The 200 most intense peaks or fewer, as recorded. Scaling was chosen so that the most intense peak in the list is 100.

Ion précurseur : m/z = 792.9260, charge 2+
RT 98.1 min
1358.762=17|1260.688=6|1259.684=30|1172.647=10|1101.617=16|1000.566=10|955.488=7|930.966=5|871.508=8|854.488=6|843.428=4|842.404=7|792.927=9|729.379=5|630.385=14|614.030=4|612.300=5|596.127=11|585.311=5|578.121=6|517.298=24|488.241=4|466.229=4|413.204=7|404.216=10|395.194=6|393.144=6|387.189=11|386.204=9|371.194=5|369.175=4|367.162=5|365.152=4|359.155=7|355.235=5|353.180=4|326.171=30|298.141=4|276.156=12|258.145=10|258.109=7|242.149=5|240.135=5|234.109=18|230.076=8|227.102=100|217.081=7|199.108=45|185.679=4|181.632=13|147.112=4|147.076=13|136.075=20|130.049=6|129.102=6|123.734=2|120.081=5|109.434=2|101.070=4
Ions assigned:
  101.070 imm Q
  129.102 y1-18
  147.112 y1
  199.108 a2
  227.102 b2
  242.149 internal QI
  258.109 internal EQ
  258.145 y2-18
  276.156 y2
  326.171 b3
  353.180 internal EQI-18
  355.235 internal QII
  359.155 internal TEQ
  371.194 internal EQI
  386.204 y3-18
  387.189 y3-17
  395.194 b4-18
  404.216 y3
  413.204 b4
  466.229 b5-18
  517.298 y4
  630.385 y5
  792.927 prec(2+)
  842.404 b8
  854.488 y7-17
  955.488 b9
  1000.566 y8
  1101.617 y9
  1172.647 y10
  1259.684 y11
  1260.688 y11 iso1
  1358.762 y12
Interpretation: PEVSATEQIILQEK [secure]
PTMs: none; Matched intensity: 71%; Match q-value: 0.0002; Protein: DEAD-box ATP-dependent RNA helicase 35 (RH35, Q9LU46); Organism: Arabidopsis thaliana; Neutral mass: 1583.837 Da; Order taken from the database: P1-E2, E7-Q8

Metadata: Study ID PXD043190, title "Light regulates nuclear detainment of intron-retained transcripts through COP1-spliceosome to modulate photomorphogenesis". Source species: Arabidopsis thaliana. Sample conditions: genotype: DCS2 overexpression (YFP tag); treatment: immunoprecipitation bait DCS2 (YFP tag). Proteins were subjected to digestion with trypsin. Spectra from Orbitrap Fusion, fragmentation method HCD.